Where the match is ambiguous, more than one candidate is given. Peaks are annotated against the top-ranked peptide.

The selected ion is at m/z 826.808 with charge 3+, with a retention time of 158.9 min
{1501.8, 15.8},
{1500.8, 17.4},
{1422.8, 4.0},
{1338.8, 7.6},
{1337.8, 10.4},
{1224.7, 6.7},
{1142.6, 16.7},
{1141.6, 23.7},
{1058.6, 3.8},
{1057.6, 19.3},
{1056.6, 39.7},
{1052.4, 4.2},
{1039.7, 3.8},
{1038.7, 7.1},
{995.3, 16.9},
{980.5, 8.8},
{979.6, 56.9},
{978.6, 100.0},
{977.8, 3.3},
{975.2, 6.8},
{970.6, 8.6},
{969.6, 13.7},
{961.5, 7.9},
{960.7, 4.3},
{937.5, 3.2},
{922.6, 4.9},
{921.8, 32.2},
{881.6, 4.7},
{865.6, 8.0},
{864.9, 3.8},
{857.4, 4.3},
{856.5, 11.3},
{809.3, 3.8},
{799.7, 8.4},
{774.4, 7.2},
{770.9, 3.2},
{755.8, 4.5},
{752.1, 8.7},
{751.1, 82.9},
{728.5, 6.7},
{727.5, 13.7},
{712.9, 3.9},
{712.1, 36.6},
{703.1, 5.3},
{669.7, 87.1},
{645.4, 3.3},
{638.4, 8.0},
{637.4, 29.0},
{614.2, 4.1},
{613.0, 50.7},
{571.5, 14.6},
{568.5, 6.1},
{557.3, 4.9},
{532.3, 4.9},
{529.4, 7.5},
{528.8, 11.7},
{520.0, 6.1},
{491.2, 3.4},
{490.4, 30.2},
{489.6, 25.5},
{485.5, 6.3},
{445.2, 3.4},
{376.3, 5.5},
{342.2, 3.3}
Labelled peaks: [(978.6, "y(6)"), (669.7, "b(11)²⁺"), (751.1, "b(12)²⁺"), (979.6, "y(6) 13C"), (613.0, "b(10)²⁺"), (1056.6, "b(8)"), (712.1, "y(10)²⁺"), (921.8, "b(15)²⁺"), (490.4, "y(2)"), (637.4, "y(3)"), (489.6, "y(6)²⁺"), (1141.6, "y(7)"), (1057.6, "b(8) 13C"), (1500.8, "b(12)"), (995.3, "b(16)²⁺"), (1142.6, "y(7) 13C"), (1501.8, "b(12) 13C"), (571.5, "y(7)²⁺"), (727.5, "b(5)"), (969.6, "b(7)"), (528.8, "b(8)²⁺"), (856.5, "b(6)"), (1337.8, "b(11)"), (970.6, "b(7) 13C"), (799.7, "b(13)²⁺"), (638.4, "y(3) 13C"), (1338.8, "b(11) 13C"), (529.4, "a(3)"), (1038.7, "b(8)-H2O"), (1224.7, "b(10)"), (728.5, "b(5) 13C"), (568.5, "b(9)-H2O²⁺"), (376.3, "y(1)"), (557.3, "b(3)"), (881.6, "y(5)"), (960.7, "y(6)-H2O"), (857.4, "b(6) 13C"), (1422.8, "y(10)"), (1039.7, "b(8)-H2O 13C"), (491.2, "y(2) 13C")]
Putative IDs:
1. [TMT6plex]-DLVGLELSPALYPMLFNK[TMT6plex] [firm]
Modifications: a TMT 6/10/11-plex tag on the N-terminus and a TMT 6/10/11-plex tag on K18 | Molecular formula: C111[13C]8H190N22[15N]2O30S | Cleavages seen: 12 of 17 | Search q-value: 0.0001 | Protein's organism: Homo sapiens | Residues the ladder does not order: D1-V3, G4-L5, P9-A10, M14-L15

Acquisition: Sample from Homo sapiens. The sample: fraction: 5. Cleavage enzyme: trypsin. Fragmentation: CID; instrument: Orbitrap Fusion Lumos. Expect fragment mass errors of up to 0.5 m/z.